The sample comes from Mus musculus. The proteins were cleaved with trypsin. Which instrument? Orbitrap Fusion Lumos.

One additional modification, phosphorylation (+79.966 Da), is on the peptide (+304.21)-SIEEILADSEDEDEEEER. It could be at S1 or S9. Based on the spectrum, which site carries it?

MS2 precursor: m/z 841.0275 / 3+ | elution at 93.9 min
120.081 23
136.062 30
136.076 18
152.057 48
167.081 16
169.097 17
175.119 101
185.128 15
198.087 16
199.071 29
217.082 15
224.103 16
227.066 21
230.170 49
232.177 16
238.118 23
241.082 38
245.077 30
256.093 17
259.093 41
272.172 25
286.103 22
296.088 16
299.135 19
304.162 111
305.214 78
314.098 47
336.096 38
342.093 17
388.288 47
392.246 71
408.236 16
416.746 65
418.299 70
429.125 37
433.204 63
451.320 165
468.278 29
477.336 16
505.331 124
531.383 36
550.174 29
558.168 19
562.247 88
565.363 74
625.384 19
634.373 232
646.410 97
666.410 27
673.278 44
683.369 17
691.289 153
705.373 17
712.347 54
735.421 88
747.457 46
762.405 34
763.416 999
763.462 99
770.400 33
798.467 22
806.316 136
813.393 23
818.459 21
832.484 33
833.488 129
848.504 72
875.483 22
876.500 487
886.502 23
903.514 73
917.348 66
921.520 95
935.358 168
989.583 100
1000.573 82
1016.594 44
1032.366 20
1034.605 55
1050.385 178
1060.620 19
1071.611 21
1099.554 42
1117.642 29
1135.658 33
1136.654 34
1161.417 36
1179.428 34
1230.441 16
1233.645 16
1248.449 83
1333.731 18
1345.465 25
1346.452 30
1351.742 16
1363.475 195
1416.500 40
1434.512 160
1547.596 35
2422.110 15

Site assignment: S9 ((+304.21)-SIEEILADS(+79.97)EDEDEEEER). The site that agrees with b3 at 634.373, b4 at 763.416 and b5 at 876.500 is S9 and not S1.

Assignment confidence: 99%
Fragment annotation: 175.119 y1, 185.128 int. LA, 217.082 int. ED-CO, 227.066 int. ED-H2O, 241.082 int. EE-H2O, 245.077 int. ED, 259.093 int. EE, 304.162 y2, 305.214 tag ion, 392.246 b1, 433.204 y3, 477.336 a2, 505.331 b2, 562.247 y4, 634.373 b3, 673.278 y5-H2O, 691.289 y5, 735.421 a4, 763.416 b4, 806.316 y6, 848.504 a5, 876.500 b5, 917.348 y7-H2O, 935.358 y7, 989.583 b6, 1032.366 y8-H2O, 1050.385 y8, 1060.620 b7, 1161.417 y9-H2O, 1179.428 y9, 1248.449 y10-H3PO4, 1363.475 y11-H3PO4, 1434.512 y12-H3PO4, 1547.596 y13-H3PO4